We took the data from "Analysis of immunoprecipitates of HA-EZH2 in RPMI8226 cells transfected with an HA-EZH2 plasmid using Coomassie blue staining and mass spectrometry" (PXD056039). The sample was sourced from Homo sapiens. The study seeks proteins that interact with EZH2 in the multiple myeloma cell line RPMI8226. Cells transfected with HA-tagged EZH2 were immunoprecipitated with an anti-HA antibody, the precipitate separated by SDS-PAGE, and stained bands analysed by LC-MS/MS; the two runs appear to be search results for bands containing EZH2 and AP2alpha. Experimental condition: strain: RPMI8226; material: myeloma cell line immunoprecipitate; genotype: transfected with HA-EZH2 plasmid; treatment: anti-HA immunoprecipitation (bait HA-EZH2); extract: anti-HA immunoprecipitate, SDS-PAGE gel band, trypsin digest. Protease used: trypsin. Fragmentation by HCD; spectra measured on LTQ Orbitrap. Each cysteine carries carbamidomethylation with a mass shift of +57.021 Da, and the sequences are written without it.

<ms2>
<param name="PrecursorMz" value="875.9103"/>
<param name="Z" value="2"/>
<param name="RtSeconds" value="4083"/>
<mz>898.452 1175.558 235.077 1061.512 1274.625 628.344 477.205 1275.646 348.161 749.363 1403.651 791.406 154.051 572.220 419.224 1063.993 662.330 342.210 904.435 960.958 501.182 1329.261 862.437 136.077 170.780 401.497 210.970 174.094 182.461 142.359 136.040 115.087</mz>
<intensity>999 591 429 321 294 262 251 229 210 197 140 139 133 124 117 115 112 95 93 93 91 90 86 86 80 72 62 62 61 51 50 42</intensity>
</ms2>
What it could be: {"SM(ox)LEVNYPMEN(-nh3)GIVR": "speculative, 35%", "anything else": "fair, 65%"}
Observed mass: 1749.806 Da
Ion assignments: imm Y 136.08 | b2 235.08 | b3 348.16 | b4 477.21 | y8 898.45 | y9 1061.51 | y10 1175.56 | y11 1274.63